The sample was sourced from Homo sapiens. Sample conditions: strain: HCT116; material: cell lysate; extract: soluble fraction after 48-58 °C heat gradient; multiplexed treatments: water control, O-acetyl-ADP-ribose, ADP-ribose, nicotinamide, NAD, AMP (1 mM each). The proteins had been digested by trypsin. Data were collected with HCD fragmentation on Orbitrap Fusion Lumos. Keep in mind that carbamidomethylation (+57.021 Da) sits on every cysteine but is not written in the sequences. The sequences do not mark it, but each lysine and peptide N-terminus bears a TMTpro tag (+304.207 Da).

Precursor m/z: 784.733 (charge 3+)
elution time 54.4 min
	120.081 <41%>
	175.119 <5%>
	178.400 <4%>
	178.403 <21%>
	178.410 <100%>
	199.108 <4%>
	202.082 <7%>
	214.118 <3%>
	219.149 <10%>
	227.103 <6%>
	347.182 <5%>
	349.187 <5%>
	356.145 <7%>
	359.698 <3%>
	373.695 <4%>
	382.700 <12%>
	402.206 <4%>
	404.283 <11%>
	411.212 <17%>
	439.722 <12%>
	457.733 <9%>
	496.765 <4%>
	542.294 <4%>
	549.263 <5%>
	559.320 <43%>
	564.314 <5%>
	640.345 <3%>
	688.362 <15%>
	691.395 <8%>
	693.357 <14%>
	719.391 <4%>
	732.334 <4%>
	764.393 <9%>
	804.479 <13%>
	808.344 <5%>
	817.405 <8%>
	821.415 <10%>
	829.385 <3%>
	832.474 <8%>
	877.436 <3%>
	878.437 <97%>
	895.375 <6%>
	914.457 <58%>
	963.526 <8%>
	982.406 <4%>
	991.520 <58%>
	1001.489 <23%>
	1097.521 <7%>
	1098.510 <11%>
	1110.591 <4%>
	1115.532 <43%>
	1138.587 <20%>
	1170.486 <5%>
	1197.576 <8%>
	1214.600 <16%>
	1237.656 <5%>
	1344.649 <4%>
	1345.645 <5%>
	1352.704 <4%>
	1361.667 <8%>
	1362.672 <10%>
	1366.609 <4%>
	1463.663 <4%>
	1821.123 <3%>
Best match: VCEAGGLFVNSPEEPSLSR
Posterior probability: 99%
Competing matches: -
Chemical formula: C95[13C]7H163N25[15N]2O34S
Calculated monoisotopic mass: 2351.1752 Da
Bond coverage: 15 of 18
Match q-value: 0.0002
Protein match: Bifunctional epoxide hydrolase 2 (EPHX2, P34913)
Location: 422-440
Observed mass: 2351.177 Da
Order not shown by the fragments: P15-S18
Peak assignments: b6 at 878.437 | y8 at 914.457 | b7 at 991.520 | y5 at 559.320 | y10 at 1115.532 | imm(F) at 120.081 | y9 at 1001.489 | b8 at 1138.587 | y11 at 1214.600 | y6 at 688.362 | b3 at 693.357 | y10-NH3 at 1098.510 | b1 at 404.283 | y12 iso1 at 1362.672 | b5 at 821.415 | y8^2 at 457.733 | b4 at 764.393 | a7 at 963.526 | y7 at 817.405 | y12 at 1361.667 | y11-NH3 at 1197.576 | NS internal at 202.082 | PEE internal at 356.145 | y10-H2O at 1097.521 | PE internal at 227.103 | b9 at 1237.656 | y12-NH3 iso1 at 1345.645 | y1 at 175.119 | y10-H2O^2 at 549.263 | b2 at 564.314 | a8 at 1110.591 | y5-NH3 at 542.294 | PE-CO internal at 199.108 | y12-NH3 at 1344.649 | VN internal at 214.118